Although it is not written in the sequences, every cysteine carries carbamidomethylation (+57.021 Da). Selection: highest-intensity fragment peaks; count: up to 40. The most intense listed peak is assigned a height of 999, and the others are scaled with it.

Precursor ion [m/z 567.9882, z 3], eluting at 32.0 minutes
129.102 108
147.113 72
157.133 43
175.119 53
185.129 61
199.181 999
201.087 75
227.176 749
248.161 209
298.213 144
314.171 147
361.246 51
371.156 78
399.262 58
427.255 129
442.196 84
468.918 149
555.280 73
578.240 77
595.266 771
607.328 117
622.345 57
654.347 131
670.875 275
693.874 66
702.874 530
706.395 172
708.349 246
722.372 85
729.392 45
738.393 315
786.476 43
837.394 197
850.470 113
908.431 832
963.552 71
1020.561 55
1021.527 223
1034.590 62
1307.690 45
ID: LLAPGTDAIKDM[+15.9949]VITK, probability 99%
Mods: oxidation on M12 | Calculated mass: 1700.9383 Da | Error: +2.6 ppm | Explained intensity: 62% | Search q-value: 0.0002 | Source protein: Fructose-1,6-bisphosphate aldolase, class II (fba, B0MEJ1) | Observed mass: 1700.943 Da
Peaks accounted for: y1 147.113; y2 248.161; y3 361.246; y6 722.372; y7 850.470; y8 963.552; y9 1034.590; y12 1307.690; y12^2 654.347; y13^2 702.874; y13^3 468.918; y14^2 738.393; b2 227.176; b3 298.213; y1-H2O 129.102; y7-CH4SO 786.476; y12-CH4SO^2 622.345; y13-CH4SO^2 670.875; y13-H2O^2 693.874; y14-CH4SO^2 706.395; y14-H2O^2 729.392; a2 199.181; LA-CO internal 157.133; LA internal 185.129; PGTD internal 371.156; PGTDA internal 442.196; PGTDAI internal 555.280
Probable co-eluting peptide: ILAEIPYCR/2 at m/z 567.80, with y1 175.119; b4 427.255; y4 595.266; y5 708.349; y6 837.394; y7 908.431

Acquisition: Organisms in this study: Anaerostipes caccae and Pseudoramibacter alactolyticus. Conditions of this sample: material: cells; time: mid-exponential phase. Digestion protease: trypsin. Instrument used: Q Exactive. Fragmentation used: HCD.